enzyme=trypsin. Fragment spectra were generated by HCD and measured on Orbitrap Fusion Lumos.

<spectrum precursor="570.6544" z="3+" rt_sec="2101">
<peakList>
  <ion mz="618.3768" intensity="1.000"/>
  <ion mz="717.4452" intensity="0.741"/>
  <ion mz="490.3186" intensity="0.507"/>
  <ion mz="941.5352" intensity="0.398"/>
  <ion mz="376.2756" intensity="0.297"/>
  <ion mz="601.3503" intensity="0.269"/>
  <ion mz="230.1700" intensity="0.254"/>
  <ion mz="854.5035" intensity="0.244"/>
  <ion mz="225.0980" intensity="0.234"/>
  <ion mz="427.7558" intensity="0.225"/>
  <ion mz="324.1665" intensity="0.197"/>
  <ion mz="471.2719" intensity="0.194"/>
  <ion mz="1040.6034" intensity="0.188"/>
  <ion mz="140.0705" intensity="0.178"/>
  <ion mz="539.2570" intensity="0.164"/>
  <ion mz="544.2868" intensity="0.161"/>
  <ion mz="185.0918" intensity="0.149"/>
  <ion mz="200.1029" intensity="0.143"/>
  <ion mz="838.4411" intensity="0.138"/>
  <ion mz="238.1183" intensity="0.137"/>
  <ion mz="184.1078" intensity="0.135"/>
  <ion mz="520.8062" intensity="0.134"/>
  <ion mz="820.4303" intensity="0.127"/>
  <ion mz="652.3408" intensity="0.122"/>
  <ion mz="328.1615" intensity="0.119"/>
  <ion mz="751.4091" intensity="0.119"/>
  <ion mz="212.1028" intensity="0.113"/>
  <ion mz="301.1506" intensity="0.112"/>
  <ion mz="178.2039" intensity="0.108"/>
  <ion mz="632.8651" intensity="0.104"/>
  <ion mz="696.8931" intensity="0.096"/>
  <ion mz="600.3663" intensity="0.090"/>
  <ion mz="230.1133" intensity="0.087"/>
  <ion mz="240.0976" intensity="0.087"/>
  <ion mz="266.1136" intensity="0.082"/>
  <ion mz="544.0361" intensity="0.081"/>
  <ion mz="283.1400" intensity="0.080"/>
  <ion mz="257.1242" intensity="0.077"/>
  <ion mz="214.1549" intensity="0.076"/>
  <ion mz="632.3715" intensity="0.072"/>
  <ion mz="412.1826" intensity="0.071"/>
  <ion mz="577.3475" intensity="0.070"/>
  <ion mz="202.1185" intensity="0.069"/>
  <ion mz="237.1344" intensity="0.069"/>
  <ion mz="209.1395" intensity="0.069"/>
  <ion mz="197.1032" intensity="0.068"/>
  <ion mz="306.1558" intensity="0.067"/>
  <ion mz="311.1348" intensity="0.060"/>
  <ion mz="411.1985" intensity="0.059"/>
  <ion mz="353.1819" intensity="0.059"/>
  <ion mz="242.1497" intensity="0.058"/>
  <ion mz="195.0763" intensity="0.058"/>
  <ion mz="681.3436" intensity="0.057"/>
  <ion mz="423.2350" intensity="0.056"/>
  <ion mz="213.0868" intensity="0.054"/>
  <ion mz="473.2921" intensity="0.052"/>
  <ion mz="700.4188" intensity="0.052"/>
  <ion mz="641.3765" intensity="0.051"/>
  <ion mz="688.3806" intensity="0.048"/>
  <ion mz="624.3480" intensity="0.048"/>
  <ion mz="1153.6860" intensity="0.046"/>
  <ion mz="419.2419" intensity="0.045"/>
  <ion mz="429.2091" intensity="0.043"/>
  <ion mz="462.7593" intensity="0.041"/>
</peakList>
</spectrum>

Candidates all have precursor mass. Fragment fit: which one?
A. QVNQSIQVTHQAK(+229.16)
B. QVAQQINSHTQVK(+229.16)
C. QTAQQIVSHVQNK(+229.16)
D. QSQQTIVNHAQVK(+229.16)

Selected: C, QTAQQIVSHVQNK(+229.16). The matched b and y ions number 5 for A, 1 for B, 16 for C and 1 for D.

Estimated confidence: 99%
Ions assigned: 197.1032 SH-CO internal; 200.1029 AQ internal; 202.1185 a2; 209.1395 HV-CO internal; 212.1028 b2-H2O; 213.0868 b2-NH3; 214.1549 QI-CO internal; 225.0980 SH internal; 230.1133 b2; 230.1700 intact tag; 237.1344 HV internal; 242.1497 QI internal; 257.1242 QQ internal; 283.1400 b3-H2O; 301.1506 b3; 306.1558 VSH-H2O internal; 324.1665 VSH internal; 328.1615 AQQ internal; 376.2756 y1; 411.1985 b4-H2O; 412.1826 b4-NH3; 419.2419 y5-NH3²⁺; 423.2350 VSHV internal; 427.7558 y5²⁺; 429.2091 b4; 462.7593 y6-NH3²⁺; 471.2719 y6²⁺; 473.2921 y2-NH3; 490.3186 y2; 520.8062 y7²⁺; 539.2570 b5-H2O; 577.3475 y8²⁺; 600.3663 y3-H2O; 601.3503 y3-NH3; 618.3768 y3; 632.3715 y9-H2O²⁺; 632.8651 y9-NH3²⁺; 641.3765 y9²⁺; 652.3408 b6-H2O; 696.8931 y10-NH3²⁺; 700.4188 y4-NH3; 717.4452 y4; 751.4091 b7-H2O; 838.4411 b8-H2O; 854.5035 y5; 941.5352 y6; 1040.6034 y7; 1153.6860 y8